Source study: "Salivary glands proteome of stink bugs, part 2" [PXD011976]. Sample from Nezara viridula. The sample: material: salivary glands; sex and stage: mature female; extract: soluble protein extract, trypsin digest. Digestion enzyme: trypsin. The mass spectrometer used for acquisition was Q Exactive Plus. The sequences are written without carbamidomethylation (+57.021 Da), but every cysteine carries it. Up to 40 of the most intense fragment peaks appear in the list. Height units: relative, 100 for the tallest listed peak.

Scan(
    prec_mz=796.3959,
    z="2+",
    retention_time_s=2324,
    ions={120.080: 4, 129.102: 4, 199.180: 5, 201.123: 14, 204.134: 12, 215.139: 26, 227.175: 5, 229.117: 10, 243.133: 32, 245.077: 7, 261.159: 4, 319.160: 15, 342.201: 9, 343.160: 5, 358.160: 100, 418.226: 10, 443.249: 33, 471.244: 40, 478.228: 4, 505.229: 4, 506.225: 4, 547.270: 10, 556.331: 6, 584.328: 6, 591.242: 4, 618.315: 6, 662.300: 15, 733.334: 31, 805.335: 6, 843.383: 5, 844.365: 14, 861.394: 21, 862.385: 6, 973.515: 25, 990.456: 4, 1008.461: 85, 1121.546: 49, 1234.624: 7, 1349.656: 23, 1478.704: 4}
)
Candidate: IEDIIFQADEVDGK, 0.99
Formula: C70H110N16O26
Calculated mass: 1590.7777 Da
Backbone bonds with an ion: 12 of 13
Neutral mass: 1590.777 Da
Order not shown by the fragments: G13-K14
Ions assigned: immonium F (120.080), y1-H2O (129.102), int(II-CO) (199.180), int(DI-CO) (201.123), y2 (204.134), a2 (215.139), int(II) (227.175), int(DI) (229.117), b2 (243.133), int(ED) (245.077), int(IF) (261.159), y3 (319.160), int(DII) (342.201), b3 (358.160), y4 (418.226), a4 (443.249), b4 (471.244), y5 (547.270), a5 (556.331), b5 (584.328), y6 (662.300), y7 (733.334), y8-H2O (843.383), y8-NH3 (844.365), y8 (861.394), y9-H2O (990.456), y9 (1008.461), y10 (1121.546), y11 (1234.624), y12 (1349.656), y13 (1478.704)